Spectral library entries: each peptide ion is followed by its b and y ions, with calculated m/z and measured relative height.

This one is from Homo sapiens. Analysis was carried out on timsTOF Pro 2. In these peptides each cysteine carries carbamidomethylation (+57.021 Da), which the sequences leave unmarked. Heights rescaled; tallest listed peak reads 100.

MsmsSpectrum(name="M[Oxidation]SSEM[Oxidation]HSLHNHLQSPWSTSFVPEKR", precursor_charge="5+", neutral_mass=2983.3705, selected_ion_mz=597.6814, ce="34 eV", m_z=[235.075, 265.158, 303.214, 322.107, 411.641, 431.743, 432.257, 482.267, 525.783, 529.309, 536.713, 598.185, 618.822, 628.378, 667.349, 710.865, 718.806, 735.244, 775.446, 782.835, 826.351, 831.436, 862.478, 874.878, 963.526, 967.917, 1050.558, 1061.957, 1323.521, 1436.604], intensity=[5, 6, 13, 1, 12, 7, 5, 6, 7, 100, 7, 7, 6, 16, 9, 9, 5, 1, 14, 11, 5, 4, 7, 6, 3, 3, 6, 7, 2, 4], label=["b2", "y4²⁺", "y2", "b3", "b7²⁺", "y7²⁺", "y3", "y8²⁺", "y9²⁺", "y4", "b9²⁺", "b5", "y10²⁺", "y5", "y11²⁺", "y12²⁺", "b12²⁺", "b6", "y6", "b13²⁺", "b14²⁺", "y14²⁺", "y7", "b15²⁺", "y8", "b16²⁺", "y9", "b18²⁺", "b11", "b12"])

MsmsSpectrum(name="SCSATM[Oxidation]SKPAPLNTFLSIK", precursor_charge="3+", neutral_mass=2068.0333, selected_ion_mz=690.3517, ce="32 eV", m_z=[335.102, 507.187, 600.853, 607.381, 708.417, 708.429, 832.458, 867.977, 869.349, 911.493, 1032.609, 1037.439, 1200.699], intensity=[31, 84, 17, 100, 69, 60, 58, 50, 43, 72, 12, 49, 43], label=["b3", "b5", "y11²⁺", "y5", "y13²⁺", "y6", "y15²⁺", "y16²⁺", "b8", "y17²⁺", "y9", "b10", "y11"])

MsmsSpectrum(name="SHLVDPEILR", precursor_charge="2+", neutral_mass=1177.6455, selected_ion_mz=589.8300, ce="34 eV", m_z=[225.098, 288.203, 338.182, 401.287, 437.251, 552.278, 627.382, 649.330, 742.409, 778.373, 841.478, 891.457, 954.562], intensity=[82, 52, 53, 28, 42, 34, 100, 37, 42, 24, 99, 34, 71], label=["b2", "y2", "b3", "y3", "b4", "b5", "y5", "b6", "y6", "b7", "y7", "b8", "y8"])

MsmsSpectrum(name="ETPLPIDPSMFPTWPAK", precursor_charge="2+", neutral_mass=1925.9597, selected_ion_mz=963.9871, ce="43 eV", m_z=[315.203, 328.150, 441.234, 538.287, 651.371, 699.382, 766.398, 846.451, 863.451, 1064.523, 1161.576, 1228.592, 1486.740], intensity=[74, 100, 78, 54, 46, 50, 52, 36, 45, 51, 45, 71, 39], label=["y3", "b3", "b4", "b5", "b6", "y6", "b7", "y7", "b8", "y9", "y10", "b11", "y13"])

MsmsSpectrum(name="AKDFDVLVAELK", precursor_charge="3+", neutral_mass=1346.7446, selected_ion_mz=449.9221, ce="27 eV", m_z=[460.277, 462.235, 577.262, 676.330, 789.414], intensity=[60, 65, 49, 97, 100], label=["y4", "b4", "b5", "b6", "b7"])

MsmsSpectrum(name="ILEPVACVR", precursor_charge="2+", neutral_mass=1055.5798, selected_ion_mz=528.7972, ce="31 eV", m_z=[227.175, 434.218, 505.255, 552.339, 604.324, 701.376, 830.419, 943.503], intensity=[33, 27, 48, 11, 52, 100, 47, 15], label=["b2", "y3", "y4", "b5", "y5", "y6", "y7", "y8"])

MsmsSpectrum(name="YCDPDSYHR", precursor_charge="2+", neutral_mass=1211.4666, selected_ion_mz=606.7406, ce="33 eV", m_z=[312.178, 324.101, 439.128, 475.241, 536.181, 562.273, 651.208, 677.300, 738.240, 774.353, 889.380, 901.303, 1038.362, 1049.411], intensity=[14, 13, 27, 5, 2, 22, 2, 16, 2, 100, 31, 2, 4, 14], label=["y2", "b2", "b3", "y3", "b4", "y4", "b5", "y5", "b6", "y6", "y7", "b7", "b8", "y8"])

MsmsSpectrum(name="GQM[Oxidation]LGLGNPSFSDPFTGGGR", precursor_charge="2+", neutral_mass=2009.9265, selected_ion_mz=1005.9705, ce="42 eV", m_z=[333.123, 503.228, 616.312, 691.352, 787.377, 806.379, 893.411, 971.461, 1040.480, 1205.562, 1224.564], intensity=[61, 61, 62, 100, 72, 66, 88, 39, 48, 6, 61], label=["b3", "b5", "b6", "y7", "b8", "y8", "y9", "b10", "y10", "b12", "y12"])

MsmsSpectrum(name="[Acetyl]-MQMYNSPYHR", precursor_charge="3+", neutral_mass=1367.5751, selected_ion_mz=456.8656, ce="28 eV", m_z=[312.178, 387.188, 475.241, 596.221, 659.326, 773.369], intensity=[79, 100, 75, 52, 40, 46], label=["y2", "y6²⁺", "y3", "b4", "y5", "y6"])

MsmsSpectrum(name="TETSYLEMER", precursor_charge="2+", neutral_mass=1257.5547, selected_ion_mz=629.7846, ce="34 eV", m_z=[231.098, 304.162, 332.145, 419.177, 435.202, 564.245, 582.241, 677.329, 824.367, 840.392, 927.424, 1028.472, 1157.514], intensity=[36, 36, 23, 11, 24, 97, 10, 54, 25, 36, 67, 100, 9], label=["b2", "y2", "b3", "b4", "y3", "y4", "b5", "y5", "b7", "y6", "y7", "y8", "y9"])

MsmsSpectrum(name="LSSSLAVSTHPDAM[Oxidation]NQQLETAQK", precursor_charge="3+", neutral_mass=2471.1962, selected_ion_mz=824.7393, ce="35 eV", m_z=[201.123, 375.187, 447.256, 488.271, 559.309, 576.299, 658.377, 689.383, 745.351, 817.441, 864.404, 907.921, 957.455, 992.973, 1049.515, 1059.543, 1093.031, 1136.547, 1180.063], intensity=[55, 29, 28, 26, 9, 28, 33, 26, 43, 24, 33, 100, 37, 42, 35, 24, 19, 29, 55], label=["b2", "b4", "y4", "b5", "b6", "y5", "b7", "y6", "y13²⁺", "y7", "y15²⁺", "y16²⁺", "y17²⁺", "y18²⁺", "y19²⁺", "y9", "y20²⁺", "y21²⁺", "y22²⁺"])

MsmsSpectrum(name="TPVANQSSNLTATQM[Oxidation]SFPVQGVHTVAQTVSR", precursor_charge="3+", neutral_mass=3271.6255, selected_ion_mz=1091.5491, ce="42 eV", m_z=[262.151, 483.256, 577.817, 590.326, 661.363, 739.907, 998.538, 1012.506, 1045.028, 1184.591, 1478.807], intensity=[78, 71, 50, 72, 56, 100, 47, 56, 74, 30, 15], label=["y2", "b5", "y11²⁺", "y5", "y6", "y14²⁺", "y9", "b10", "y19²⁺", "b12", "y14"])